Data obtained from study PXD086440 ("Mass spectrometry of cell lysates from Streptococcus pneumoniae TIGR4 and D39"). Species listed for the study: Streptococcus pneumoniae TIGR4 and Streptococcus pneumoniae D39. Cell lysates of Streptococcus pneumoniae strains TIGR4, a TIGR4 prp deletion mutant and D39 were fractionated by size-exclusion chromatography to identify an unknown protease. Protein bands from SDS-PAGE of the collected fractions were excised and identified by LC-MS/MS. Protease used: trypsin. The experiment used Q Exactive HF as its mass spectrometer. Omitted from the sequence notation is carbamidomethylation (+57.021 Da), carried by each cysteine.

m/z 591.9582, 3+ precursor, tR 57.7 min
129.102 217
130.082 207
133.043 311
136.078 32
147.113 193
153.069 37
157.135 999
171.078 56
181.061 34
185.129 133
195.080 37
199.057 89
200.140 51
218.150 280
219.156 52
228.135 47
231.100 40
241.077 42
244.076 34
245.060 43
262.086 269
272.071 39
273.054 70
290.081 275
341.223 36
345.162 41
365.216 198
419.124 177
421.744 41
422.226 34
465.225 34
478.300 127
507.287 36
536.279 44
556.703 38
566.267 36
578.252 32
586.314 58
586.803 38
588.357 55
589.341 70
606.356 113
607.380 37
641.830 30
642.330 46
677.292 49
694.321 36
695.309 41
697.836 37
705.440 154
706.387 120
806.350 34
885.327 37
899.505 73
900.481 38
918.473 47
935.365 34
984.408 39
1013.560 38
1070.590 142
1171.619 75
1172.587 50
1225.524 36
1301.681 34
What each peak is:
ion	m/z
y1	147.113
y2	218.150
y3	365.216
y4	478.300
y5	606.356
y6	705.440
y7 2+	421.744
y8	899.505
y9	1013.560
y9 2+	507.287
y10	1070.590
y11	1171.619
y11 2+	586.314
b2	185.129
b3	345.162
y1-H2O	129.102
y2-H2O	200.140
y5-NH3	589.341
y12-H2O 2+	641.830
y12-NH3 2+	642.330
a2	157.135
internal VQ	228.135
internal CE-CO	262.086
internal CE-H2O	272.071
internal CE	290.081
internal CEE	419.124
imm(C(cam))	133.043
y2 13C	219.156
Proposed sequence: AICEETGNGHVQLFAK [very strong, 99%]
Modified residues: only the fixed ones; Calculated mass: 1772.8516 Da; Intensity explained: 71%; Bonds covered: 13 of 15; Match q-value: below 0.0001; Protein: Pyruvate kinase (pyk, A0A0H2ZQE0); Precursor neutral mass: 1772.853 Da; Residues the ladder does not order: A1-I2